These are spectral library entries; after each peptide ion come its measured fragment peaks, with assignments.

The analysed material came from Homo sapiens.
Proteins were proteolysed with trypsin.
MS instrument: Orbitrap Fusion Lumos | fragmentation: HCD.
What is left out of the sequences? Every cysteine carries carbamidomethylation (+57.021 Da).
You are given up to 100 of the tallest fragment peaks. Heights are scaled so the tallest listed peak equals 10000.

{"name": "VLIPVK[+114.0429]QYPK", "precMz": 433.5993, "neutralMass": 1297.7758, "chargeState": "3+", "mz": [120.0801,121.6373,129.1016,130.0855,136.0754,141.1016,147.1121,153.0778,169.1330,175.1176,178.2142,185.1644,187.1439,197.1282,199.1799,213.1594,226.1546,235.4129,244.1652,330.8858,351.6991,371.6906,407.2296,417.2224,430.2579,439.2687,458.7667,487.2776,518.2663,533.8662,534.2662,535.2823,536.3007,567.3285,631.3475,730.3877,744.4470,777.4260,819.4819,859.4980,876.4894,916.5230,973.5493], "intensity": [869,255,1255,419,517,469,1027,350,2219,529,2856,7090,512,1261,1696,5581,968,435,4473,404,866,539,1238,508,1130,1191,3098,10000,501,442,738,1118,439,621,842,2205,804,3433,483,725,2050,732,3198], "ann": ["","","y1-H2O+","y1-NH3+","immonium Y","","y1+","","PV-CO internal","","","a2+","","PV internal","","b2+","y2-H2O+","","y2+","","","","y3+","","","PVK[+114.0429] internal","","y7++","y4-NH3+","","K[+114.0429]QY internal","y4+","","","","PVK[+114.0429]QY internal","","y5+","","","y6+","","y7+"]}
How sure: 99%